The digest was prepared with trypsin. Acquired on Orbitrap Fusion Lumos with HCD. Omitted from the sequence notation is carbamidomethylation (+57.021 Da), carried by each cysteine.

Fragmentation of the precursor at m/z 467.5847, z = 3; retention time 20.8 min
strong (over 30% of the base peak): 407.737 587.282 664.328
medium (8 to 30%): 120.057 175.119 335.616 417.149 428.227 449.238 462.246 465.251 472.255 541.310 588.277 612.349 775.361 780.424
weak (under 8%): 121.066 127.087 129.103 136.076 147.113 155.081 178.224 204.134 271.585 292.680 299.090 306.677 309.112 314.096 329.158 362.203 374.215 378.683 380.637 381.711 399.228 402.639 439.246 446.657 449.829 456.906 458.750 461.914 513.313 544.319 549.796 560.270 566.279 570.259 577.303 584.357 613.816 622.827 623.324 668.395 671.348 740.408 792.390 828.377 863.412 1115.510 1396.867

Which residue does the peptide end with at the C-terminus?
Arginine [R].

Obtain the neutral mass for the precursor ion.
First m/z − 1.00728, then × 3: 1399.732 Da.

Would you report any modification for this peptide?
Yes, list deamidation on N4.

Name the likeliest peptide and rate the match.
RLSN[+0.9840]DNRGIAQR - 0.98

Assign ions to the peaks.
407.737 (y_7^2), 587.282 (b_5), 465.251 (y_8^2), 175.119 (y_1), 472.255 (b_4), 461.914 (precursor-17^3), 399.228 (y_7-17^2), 623.324 (y_11^2+i), 613.816 (b_11^2), 374.215 (y_3), 622.827 (y_11^2), 566.279 (y_10^2), 544.319 (y_5), 549.796 (b_10^2), 127.087 (b_2-17^2), 570.259 (b_5-17)

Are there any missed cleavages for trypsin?
The missed-cleavage count is 2, with no cut after R1 and R7.

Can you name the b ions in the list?
b4, b5, b10 and b11.